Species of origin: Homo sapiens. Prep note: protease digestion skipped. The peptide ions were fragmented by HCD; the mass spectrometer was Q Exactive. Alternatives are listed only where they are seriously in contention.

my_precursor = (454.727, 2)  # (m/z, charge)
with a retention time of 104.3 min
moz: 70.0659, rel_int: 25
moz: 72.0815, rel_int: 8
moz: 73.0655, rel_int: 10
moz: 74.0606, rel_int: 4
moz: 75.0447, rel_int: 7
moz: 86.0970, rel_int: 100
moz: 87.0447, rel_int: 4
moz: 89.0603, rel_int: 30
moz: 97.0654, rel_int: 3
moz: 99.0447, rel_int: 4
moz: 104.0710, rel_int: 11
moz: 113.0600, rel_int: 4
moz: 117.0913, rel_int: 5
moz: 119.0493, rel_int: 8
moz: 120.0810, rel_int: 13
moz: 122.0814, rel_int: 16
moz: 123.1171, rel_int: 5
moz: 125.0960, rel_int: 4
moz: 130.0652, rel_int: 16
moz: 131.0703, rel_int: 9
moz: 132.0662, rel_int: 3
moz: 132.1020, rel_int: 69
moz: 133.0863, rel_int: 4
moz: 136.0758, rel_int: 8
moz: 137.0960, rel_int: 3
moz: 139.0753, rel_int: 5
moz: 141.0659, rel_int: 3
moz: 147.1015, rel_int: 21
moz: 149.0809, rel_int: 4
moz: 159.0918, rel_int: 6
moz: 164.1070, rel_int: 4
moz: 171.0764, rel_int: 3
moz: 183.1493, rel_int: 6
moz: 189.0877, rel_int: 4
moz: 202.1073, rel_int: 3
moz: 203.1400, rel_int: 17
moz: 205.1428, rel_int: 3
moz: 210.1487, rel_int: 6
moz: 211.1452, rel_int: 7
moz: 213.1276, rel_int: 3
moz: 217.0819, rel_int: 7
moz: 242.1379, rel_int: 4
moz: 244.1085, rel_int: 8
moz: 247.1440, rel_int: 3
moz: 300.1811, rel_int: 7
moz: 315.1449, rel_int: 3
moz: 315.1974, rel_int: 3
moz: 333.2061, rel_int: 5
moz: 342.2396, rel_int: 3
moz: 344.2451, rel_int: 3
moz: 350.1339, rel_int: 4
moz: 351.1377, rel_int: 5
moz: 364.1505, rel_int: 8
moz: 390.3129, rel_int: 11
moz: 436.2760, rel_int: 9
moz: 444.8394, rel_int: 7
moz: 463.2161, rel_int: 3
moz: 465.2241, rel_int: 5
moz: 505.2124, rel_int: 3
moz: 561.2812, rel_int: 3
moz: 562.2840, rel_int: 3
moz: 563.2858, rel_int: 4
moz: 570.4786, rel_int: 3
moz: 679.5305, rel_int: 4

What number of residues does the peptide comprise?
Residue count: 8.

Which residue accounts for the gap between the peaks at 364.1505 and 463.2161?
Delta = 99.0656; match: valine (V) (residue mass 99.0684).

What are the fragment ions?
{"imm. L/I": 86.10, "y1": 132.10, "y2": 203.14, "imm. F": 120.08, "internal GW": 244.11, "b3": 364.15, "imm. V": 72.08, "b2": 217.08, "imm. W": 159.09, "a2": 189.09, "a1": 74.06, "internal GWA": 315.14, "b4": 463.22, "internal FV": 247.14}

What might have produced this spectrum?
TDFVGWAL
Match confidence: 0.95

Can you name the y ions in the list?
y1 and y2.

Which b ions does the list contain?
b2, b3 and b4.